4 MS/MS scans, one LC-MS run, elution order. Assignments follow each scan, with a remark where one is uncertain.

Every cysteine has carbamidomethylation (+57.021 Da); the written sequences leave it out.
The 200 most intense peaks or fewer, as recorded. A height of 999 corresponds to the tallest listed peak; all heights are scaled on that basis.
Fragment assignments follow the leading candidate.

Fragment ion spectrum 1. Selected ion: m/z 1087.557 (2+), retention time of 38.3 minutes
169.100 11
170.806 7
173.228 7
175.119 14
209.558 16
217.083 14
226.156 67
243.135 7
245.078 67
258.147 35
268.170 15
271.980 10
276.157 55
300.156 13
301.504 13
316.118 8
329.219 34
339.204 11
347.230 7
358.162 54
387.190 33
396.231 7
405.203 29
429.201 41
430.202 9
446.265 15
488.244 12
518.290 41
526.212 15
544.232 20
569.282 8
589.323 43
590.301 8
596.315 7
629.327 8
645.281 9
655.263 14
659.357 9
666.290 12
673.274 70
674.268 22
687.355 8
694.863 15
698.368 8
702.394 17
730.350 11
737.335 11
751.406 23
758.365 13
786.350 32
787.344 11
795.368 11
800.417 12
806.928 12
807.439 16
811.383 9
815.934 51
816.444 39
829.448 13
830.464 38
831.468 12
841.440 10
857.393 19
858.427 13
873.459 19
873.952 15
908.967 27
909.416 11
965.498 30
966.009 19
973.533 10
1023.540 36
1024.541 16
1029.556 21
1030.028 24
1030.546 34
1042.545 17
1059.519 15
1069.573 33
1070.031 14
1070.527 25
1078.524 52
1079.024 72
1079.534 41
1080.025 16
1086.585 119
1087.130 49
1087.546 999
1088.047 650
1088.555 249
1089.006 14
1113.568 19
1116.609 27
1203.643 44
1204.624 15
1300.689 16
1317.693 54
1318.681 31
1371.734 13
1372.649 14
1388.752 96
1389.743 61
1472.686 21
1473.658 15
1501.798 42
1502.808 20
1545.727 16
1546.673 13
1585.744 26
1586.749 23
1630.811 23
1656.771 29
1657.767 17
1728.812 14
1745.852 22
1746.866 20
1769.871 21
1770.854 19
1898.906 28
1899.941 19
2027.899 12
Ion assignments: 276.157 -> y2, 405.203 -> y3, 518.290 -> y4, 589.323 -> y5, 702.394 -> y6, 830.464 -> y8, 1116.609 -> y11, 1203.643 -> y12, 1317.693 -> y13, 659.357 -> y13^2, 1388.752 -> y14, 694.863 -> y14^2, 1501.798 -> y15, 751.406 -> y15^2, 815.934 -> y16^2, 873.459 -> y17^2, 908.967 -> y18^2, 965.498 -> y19^2, 1030.028 -> y20^2, 245.078 -> b2, 358.162 -> b3, 429.201 -> b4, 544.232 -> b5, 673.274 -> b6, 786.350 -> b7, 857.393 -> b8, 1472.686 -> b15, 1585.744 -> b16, 1769.871 -> b18, 1898.906 -> b19, 258.147 -> y2-H2O, 387.190 -> y3-H2O, 1300.689 -> y13-NH3, 1371.734 -> y14-NH3, 806.928 -> y16-H2O^2, 526.212 -> b5-H2O, 655.263 -> b6-H2O, 217.083 -> a2, 1078.524 -> precursor-H2O^2, 1087.546 -> precursor^2, 243.135 -> internal EL, 300.156 -> internal LAD, 430.202 -> b4+i, 831.468 -> y8+i, 1079.024 -> precursor-H2O^2+i, 1079.534 -> precursor-H2O^2+2i, 1088.047 -> precursor^2+i, 1088.555 -> precursor^2+2i, 1502.808 -> y15+i, 1586.749 -> b16+i
Interpretation: DELADEIANSSGK[Methyl]GALALEEK (prob. 85%)
Matched intensity: 72%; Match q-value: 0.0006

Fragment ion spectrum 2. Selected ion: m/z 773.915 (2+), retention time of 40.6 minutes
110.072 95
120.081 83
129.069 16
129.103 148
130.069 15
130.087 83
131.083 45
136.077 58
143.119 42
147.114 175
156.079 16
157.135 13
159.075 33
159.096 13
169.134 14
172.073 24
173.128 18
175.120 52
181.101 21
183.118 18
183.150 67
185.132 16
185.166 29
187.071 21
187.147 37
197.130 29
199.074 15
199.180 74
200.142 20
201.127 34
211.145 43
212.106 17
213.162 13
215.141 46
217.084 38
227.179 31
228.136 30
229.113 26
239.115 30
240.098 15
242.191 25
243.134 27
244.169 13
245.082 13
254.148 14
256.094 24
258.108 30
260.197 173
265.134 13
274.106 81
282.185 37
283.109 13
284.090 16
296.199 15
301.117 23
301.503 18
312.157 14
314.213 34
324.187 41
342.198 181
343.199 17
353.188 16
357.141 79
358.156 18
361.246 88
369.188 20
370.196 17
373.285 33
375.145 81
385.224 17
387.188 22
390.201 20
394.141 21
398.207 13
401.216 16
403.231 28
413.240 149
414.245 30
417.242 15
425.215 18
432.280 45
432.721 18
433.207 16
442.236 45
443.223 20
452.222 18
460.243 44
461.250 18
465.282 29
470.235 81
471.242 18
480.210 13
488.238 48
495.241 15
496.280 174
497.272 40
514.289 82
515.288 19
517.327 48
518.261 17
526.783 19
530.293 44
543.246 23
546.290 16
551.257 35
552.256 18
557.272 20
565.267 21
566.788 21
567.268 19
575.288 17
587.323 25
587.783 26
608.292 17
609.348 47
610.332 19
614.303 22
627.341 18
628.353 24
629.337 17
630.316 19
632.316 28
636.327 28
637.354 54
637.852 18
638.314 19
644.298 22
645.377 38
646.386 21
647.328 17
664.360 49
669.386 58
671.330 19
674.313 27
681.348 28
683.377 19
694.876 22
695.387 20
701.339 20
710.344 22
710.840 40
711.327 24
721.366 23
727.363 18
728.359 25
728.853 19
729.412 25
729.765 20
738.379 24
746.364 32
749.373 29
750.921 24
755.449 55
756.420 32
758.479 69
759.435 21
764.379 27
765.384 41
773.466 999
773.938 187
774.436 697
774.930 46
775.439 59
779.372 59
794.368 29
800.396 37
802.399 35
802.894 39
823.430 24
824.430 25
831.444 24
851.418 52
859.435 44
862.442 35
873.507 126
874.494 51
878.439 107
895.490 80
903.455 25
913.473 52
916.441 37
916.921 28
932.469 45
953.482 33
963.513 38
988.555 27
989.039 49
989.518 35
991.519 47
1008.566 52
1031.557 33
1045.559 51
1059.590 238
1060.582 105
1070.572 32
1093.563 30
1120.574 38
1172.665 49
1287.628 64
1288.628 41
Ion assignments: 147.114 -> y1, 260.197 -> y2, 517.327 -> y4, 758.479 -> y6, 873.507 -> y7, 1059.590 -> y8, 530.293 -> y8^2, 1172.665 -> y9, 637.354 -> y10^2, 694.876 -> y11^2, 159.075 -> b2, 274.106 -> b3, 375.145 -> b4, 488.238 -> b5, 674.313 -> b6, 1287.628 -> b11, 129.103 -> y1-H2O, 130.087 -> y1-NH3, 628.353 -> y10-H2O^2, 256.094 -> b3-H2O, 357.141 -> b4-H2O, 131.083 -> a2, 460.243 -> a5, 765.384 -> precursor-NH3^2, 401.216 -> internal TLW, 461.250 -> a5+i, 637.852 -> y10^2+i, 1288.628 -> b11+i
Interpretation: SADTLWDIQK[Methyl]DLK (prob. 70%); or SADTLWDIQKD[Methyl]LK (prob. 15%)

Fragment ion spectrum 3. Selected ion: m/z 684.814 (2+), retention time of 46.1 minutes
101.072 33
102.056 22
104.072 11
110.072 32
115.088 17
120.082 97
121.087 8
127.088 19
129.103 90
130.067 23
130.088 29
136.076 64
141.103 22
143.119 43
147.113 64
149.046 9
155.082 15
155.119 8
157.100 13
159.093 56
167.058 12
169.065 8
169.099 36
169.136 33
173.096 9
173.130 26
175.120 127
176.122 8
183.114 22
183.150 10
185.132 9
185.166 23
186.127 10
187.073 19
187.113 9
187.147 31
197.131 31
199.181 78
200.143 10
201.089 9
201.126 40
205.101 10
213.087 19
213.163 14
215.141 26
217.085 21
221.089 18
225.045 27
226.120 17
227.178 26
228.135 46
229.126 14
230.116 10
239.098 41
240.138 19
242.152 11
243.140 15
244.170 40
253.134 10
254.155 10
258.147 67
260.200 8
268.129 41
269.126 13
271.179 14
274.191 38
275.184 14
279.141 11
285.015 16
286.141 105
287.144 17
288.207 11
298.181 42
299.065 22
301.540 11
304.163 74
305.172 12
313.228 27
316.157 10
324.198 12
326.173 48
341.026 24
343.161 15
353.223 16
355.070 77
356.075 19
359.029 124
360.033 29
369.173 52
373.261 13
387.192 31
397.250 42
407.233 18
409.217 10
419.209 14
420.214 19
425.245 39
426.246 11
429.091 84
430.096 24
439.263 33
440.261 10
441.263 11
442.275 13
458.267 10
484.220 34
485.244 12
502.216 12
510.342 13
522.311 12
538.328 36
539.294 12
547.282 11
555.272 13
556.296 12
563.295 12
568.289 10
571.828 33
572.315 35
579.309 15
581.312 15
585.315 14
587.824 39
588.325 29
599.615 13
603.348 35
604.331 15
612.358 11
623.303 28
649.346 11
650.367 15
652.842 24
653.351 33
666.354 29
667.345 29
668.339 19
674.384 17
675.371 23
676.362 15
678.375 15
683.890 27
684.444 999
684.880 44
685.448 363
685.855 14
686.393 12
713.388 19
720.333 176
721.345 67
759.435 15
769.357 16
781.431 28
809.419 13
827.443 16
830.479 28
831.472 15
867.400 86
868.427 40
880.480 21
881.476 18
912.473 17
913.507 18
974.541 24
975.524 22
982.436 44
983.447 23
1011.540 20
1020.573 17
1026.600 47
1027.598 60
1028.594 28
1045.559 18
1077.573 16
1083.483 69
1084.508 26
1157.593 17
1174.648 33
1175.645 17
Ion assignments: 175.120 -> y1, 304.163 -> y2, 720.333 -> y6, 867.400 -> y7, 982.436 -> y8, 1083.483 -> y9, 187.073 -> b2, 286.141 -> b3, 387.192 -> b4, 502.216 -> b5, 169.065 -> b2-H2O, 268.129 -> b3-H2O, 369.173 -> b4-H2O, 258.147 -> a3, 102.056 -> imm(E), 120.082 -> imm(F), 121.087 -> imm(F)+i, 176.122 -> y1+i, 287.144 -> b3+i, 983.447 -> y8+i
Interpretation: [Formyl]-GTVTDFPGFDER (prob. 85%)
Matched intensity: 17%; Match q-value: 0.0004

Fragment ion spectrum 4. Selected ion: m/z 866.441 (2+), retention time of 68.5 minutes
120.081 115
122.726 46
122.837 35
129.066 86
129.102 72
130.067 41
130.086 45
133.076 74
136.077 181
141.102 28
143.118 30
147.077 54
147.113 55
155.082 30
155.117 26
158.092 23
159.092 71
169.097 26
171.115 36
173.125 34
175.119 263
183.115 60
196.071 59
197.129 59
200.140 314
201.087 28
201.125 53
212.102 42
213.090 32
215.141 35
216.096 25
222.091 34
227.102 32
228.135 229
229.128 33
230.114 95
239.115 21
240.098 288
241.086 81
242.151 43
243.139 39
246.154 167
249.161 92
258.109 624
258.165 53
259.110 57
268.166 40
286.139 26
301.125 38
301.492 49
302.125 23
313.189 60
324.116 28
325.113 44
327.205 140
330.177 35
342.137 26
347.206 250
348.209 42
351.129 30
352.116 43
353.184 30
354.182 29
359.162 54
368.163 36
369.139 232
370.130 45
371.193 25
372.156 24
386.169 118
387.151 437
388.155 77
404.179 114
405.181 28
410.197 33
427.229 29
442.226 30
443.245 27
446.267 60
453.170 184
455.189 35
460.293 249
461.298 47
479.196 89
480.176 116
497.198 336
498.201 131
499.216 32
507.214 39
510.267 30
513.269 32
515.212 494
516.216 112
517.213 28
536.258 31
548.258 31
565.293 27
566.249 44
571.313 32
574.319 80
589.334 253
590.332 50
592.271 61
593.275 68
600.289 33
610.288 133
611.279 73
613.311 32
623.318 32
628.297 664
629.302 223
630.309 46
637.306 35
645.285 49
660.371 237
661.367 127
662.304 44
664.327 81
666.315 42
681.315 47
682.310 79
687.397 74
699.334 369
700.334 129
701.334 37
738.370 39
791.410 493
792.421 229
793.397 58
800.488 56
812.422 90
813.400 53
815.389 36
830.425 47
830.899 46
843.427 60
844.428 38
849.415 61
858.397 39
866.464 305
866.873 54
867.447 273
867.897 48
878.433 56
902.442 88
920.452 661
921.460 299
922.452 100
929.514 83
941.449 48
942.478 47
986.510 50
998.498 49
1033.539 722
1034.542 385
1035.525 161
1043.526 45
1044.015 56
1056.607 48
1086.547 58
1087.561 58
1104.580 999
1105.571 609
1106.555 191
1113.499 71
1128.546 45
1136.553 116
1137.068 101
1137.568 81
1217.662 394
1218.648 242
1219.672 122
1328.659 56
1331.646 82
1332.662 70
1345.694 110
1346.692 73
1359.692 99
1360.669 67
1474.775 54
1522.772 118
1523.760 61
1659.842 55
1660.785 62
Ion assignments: 175.119 -> y1, 246.154 -> y2, 347.206 -> y3, 460.293 -> y4, 589.334 -> y5, 660.371 -> y6, 791.410 -> y7, 920.452 -> y8, 1033.539 -> y9, 1104.580 -> y10, 1217.662 -> y11, 1474.775 -> y13, 258.109 -> b2, 387.151 -> b3, 515.212 -> b4, 628.297 -> b5, 699.334 -> b6, 812.422 -> b7, 941.449 -> b8, 158.092 -> y1-NH3, 229.128 -> y2-NH3, 330.177 -> y3-NH3, 571.313 -> y5-H2O, 902.442 -> y8-H2O, 1087.561 -> y10-NH3, 793.397 -> y14-NH3^2, 240.098 -> b2-H2O, 241.086 -> b2-NH3, 369.139 -> b3-H2O, 370.130 -> b3-NH3, 497.198 -> b4-H2O, 610.288 -> b5-H2O, 611.279 -> b5-NH3, 681.315 -> b6-H2O, 682.310 -> b6-NH3, 230.114 -> a2, 359.162 -> a3, 197.129 -> internal LT-H2O, 201.087 -> internal AE, 215.141 -> internal LT, 242.151 -> internal QL, 313.189 -> internal QLA, 353.184 -> internal EQL-H2O, 371.193 -> internal EQL, 386.169 -> internal QEQ, 259.110 -> b2+i, 348.209 -> y3+i, 388.155 -> b3+i, 461.298 -> y4+i, 498.201 -> b4-H2O+i, 516.216 -> b4+i, 590.332 -> y5+i, 629.302 -> b5+i, 630.309 -> b5+2i, 700.334 -> b6+i, 701.334 -> b6+2i, 921.460 -> y8+i, 1034.542 -> y9+i
Interpretation: [Formyl]-TQEQLALEMAELTAR (prob. 70%); or T[Formyl]QEQLALEMAELTAR (prob. 10%)

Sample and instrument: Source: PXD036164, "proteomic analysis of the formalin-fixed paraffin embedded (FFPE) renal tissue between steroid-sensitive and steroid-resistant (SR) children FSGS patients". The biological source of the sample is Homo sapiens. Conditions of this sample: material: kidney biopsy, formalin-fixed paraffin-embedded; clinical group: focal segmental glomerulosclerosis (children). Digest: trypsin. Precursors were fragmented using HCD; instrument: Q Exactive HF.